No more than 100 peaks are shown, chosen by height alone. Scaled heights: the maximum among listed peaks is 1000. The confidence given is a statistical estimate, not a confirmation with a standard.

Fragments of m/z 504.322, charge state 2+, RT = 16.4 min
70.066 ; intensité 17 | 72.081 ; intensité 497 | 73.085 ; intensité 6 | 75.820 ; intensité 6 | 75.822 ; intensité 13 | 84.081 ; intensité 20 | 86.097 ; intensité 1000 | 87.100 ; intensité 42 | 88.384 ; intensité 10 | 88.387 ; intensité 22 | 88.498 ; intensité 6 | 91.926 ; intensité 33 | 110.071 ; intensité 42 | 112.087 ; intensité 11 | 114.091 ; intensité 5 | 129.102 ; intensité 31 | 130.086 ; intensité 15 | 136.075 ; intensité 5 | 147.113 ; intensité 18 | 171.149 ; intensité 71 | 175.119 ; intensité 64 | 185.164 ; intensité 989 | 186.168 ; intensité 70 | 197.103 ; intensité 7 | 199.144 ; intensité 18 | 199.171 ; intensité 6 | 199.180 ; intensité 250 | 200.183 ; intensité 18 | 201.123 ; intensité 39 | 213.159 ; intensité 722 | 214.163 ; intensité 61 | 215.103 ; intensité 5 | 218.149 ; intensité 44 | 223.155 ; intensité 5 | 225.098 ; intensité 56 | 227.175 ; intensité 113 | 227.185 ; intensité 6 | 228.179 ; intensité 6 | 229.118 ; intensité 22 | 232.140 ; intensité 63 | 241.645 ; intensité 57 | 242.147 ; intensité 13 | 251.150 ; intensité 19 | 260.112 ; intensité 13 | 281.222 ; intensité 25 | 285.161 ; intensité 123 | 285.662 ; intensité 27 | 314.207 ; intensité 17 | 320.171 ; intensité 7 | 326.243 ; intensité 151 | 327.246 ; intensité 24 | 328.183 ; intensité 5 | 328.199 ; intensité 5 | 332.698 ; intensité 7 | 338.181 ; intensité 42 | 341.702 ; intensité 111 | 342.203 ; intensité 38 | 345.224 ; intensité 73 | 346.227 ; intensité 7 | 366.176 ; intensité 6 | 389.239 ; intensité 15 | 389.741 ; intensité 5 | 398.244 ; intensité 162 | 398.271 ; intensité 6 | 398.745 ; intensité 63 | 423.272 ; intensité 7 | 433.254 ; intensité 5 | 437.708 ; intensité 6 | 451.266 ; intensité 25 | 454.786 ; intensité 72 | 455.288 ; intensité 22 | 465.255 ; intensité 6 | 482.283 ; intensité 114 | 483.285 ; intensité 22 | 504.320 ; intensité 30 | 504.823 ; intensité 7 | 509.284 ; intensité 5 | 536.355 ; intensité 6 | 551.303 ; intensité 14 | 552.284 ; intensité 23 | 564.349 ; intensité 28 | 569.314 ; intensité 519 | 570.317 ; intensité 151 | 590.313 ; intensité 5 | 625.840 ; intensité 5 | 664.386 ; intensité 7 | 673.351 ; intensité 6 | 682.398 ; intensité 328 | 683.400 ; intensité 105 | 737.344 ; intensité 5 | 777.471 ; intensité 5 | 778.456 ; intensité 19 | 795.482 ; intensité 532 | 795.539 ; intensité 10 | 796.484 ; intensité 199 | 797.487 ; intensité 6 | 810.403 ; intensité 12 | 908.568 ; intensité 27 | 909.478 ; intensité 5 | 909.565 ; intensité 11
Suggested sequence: VILISHLGR
Certainty: very likely
Elemental formula: C46H82N14O11
Theoretical neutral mass: 1006.6287 Da
Matched intensity: 93%
Backbone bonds with an ion: 8 of 8
Measured neutral mass: 1006.629 Da
Stretches of unproven order: none
Ion assignments: 86.097 immonium L/I, 185.164 a2, 213.159 b2, 795.482 y7, 569.314 y5, 72.081 immonium V, 682.398 y6, 199.180 internal IL-CO, 796.484 y7 M+1, 398.244 y7++, 326.243 b3, 570.317 y5 M+1, 285.161 y5++, 482.283 y4, 227.175 internal IL, 341.702 y6++, 683.400 y6 M+1, 345.224 y3, 454.786 y8++, 186.168 a2 M+1, 175.119 y1, 232.140 y2, 398.745 y7++ M+1, 214.163 b2 M+1, 241.645 y4++, 225.098 internal SH, 338.181 internal ISH, 110.071 immonium H, 87.100 immonium L/I M+1, 201.123 internal IS, 342.203 y6++ M+1, 504.320 precursor++, 285.662 y5++ M+1, 908.568 y8, 451.266 internal LISH, 327.246 b3 M+1, 552.284 y5-NH3, 455.288 y8++ M+1, 483.285 y4 M+1, 251.150 internal HL, 778.456 y7-NH3, 200.183 internal IL-CO M+1, 314.207 internal LIS, 389.239 y7-H2O++, 551.303 y5-H2O, 242.147 y4++ M+1, 112.087 immonium R-NH3, 909.565 y8 M+1, 332.698 y6-H2O++, 346.227 y3 M+1, 504.823 precursor++ M+1, 664.386 y6-H2O, 197.103 internal SH-CO, 320.171 internal ISH-H2O, 228.179 internal IL M+1, 797.487 y7 M+2, 465.255 y4-NH3, 73.085 immonium V M+1, 223.155 internal HL-CO, 328.199 y3-NH3, 389.741 y7-H2O++ M+1, 777.471 y7-H2O

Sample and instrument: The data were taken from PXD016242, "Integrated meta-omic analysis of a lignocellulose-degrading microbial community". Recorded for this sample: organism: SEM1b microbial consortium (Ruminiclostridium thermocellum, Coprothermobacter proteolyticus, Methanothermobacter thermautotrophicus and others); material: cells from culture; medium: spruce cellulose medium; time: 18 h. The protein sample was treated with trypsin for digestion. Spectra were recorded on Q Exactive using HCD fragmentation.